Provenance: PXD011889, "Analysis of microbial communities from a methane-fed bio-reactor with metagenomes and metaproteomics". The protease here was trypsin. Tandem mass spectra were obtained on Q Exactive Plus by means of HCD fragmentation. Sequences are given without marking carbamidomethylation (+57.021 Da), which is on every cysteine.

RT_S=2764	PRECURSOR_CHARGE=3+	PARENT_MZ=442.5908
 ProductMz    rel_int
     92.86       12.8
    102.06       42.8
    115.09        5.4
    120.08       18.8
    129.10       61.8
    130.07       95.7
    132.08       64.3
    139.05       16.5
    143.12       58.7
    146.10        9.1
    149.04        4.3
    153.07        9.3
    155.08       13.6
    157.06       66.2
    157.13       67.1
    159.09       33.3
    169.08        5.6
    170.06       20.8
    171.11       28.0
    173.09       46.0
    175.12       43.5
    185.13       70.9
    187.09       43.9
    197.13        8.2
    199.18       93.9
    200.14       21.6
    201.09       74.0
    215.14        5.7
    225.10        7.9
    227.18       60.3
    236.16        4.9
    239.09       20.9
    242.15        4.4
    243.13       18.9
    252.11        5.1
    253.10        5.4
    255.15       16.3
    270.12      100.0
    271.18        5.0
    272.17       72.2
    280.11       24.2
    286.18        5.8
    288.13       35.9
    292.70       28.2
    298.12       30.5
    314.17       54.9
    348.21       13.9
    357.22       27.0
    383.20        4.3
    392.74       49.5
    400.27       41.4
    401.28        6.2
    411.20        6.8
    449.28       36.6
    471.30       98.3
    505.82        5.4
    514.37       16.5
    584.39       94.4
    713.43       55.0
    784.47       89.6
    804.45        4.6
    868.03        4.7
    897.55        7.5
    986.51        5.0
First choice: EWLLAELAKPR (prob. 0.50); else EWLIAELAKPR (prob. 0.50)
Leucine and isoleucine cannot be told apart here.
What each peak is for the first candidate: 175.12 [y1 +R] | 272.17 [y2 +P] | 400.27 [y3 +K] | 471.30 [y4 +A] | 236.16 [y4++] | 584.39 [y5 +L] | 292.70 [y5++] | 713.43 [y6 +E] | 357.22 [y6++] | 784.47 [y7 +A] | 392.74 [y7++] | 897.55 [y8 +L] | 449.28 [y8++] | 505.82 [y9++ +L] | 255.15 [y2-NH3] | 348.21 [y6-H2O++] | 298.12 [b2-H2O] | 411.20 [b3-H2O] | 102.06 [a1] | 288.13 [a2] | 314.17 [internal LAE] | 159.09 [imm W]